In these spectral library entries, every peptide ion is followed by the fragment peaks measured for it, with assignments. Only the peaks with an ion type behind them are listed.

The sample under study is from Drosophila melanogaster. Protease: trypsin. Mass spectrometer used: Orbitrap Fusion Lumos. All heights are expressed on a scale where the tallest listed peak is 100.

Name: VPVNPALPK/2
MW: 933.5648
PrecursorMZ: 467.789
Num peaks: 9
129.10 5 y1-H2O
169.13 18 a2
197.13 16 b2
244.17 21 y2
311.17 11 internal PVN
525.35 13 y5
639.38 25 y6
738.46 21 y7
835.51 100 y8
Est. probability: 0.99